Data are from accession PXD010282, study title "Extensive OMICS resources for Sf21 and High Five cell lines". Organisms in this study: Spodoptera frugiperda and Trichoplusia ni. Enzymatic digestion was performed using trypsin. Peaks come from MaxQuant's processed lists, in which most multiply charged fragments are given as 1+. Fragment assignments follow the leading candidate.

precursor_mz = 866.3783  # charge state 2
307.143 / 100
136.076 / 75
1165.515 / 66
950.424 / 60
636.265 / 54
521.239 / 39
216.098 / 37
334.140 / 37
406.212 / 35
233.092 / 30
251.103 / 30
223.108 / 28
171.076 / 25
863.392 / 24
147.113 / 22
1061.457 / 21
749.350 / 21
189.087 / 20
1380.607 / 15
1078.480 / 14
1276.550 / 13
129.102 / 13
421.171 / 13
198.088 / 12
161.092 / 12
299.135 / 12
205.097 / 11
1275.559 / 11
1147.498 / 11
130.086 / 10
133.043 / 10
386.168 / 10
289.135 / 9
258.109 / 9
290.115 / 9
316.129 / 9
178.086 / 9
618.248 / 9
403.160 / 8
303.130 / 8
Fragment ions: 147.11 (y1) | 307.14 (y2) | 406.21 (y3) | 521.24 (y4) | 636.27 (y5) | 749.35 (y6) | 863.39 (y7) | 950.42 (y8) | 1078.48 (y9) | 1165.52 (y10) | 1380.61 (y12) | 251.10 (b2) | 129.10 (y1-H2O) | 130.09 (y1-NH3) | 289.14 (y2-H2O) | 290.12 (y2-NH3) | 1061.46 (y9-NH3) | 1147.50 (y10-H2O) | 1275.56 (y11-H2O) | 1276.55 (y11-NH3) | 233.09 (b2-H2O) | 334.14 (b3-H2O) | 421.17 (b4-H2O) | 223.11 (a2) | 161.09 (internal-ST-CO) | 171.08 (internal-ST-H2O) | 189.09 (internal-ST) | 198.09 (internal-SQ-H2O) | 216.10 (internal-SQ) | 303.13 (internal-SQS) | 133.04 (Imm-C(cam)) | 136.08 (Imm-Y)
Possible peptides: {"YSTSQSQSNIDDVC(cam)K": "99%"}
Modified residues: carbamidomethylation on C14
Formula: C69H110N20O30S
Error: +0.2 ppm
Matched intensity: 92%
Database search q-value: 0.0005
Precursor neutral mass: 1730.742 Da
Residues the ladder does not order: Y1-S2, S4-Q5